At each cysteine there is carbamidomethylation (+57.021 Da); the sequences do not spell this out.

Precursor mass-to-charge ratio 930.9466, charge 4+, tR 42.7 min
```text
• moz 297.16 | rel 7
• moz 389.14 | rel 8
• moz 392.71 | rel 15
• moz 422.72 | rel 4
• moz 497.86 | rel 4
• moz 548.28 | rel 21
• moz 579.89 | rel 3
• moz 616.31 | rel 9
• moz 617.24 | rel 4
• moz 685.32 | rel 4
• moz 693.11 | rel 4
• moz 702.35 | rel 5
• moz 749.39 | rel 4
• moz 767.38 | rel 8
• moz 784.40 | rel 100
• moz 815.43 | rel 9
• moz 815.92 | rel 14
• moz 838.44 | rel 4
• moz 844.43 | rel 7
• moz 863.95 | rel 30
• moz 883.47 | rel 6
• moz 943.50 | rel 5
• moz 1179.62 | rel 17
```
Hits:
- SWDYTVQSGGPSGSAGATGDLPPPGQAPGAAVPAGVNNGR	60%
- something else	40%
Observed mass: 3719.757 Da
Annotation:
y(6): 616.31
y(8): 784.40
y(8)++: 392.71
y(9): 883.47
y(13): 1179.62
y(18)++: 815.43
y(19)++: 863.95
b(3): 389.14
y(8)-NH3: 767.38
int(QAP): 297.16
int(PPPGQA): 548.28
y(18)++ iso1: 815.92

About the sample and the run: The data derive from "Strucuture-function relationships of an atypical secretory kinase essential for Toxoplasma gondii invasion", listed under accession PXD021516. Sample organism: Toxoplasma gondii GT1. RON4 immunoprecipitate run into SDS-PAGE gel, in-gel trypsin digestion, nanoLC (Easy nLC 1000, C18) on Q Exactive Plus Orbitrap. Digest: trypsin. The mass spectrometer used for acquisition was Q Exactive Plus.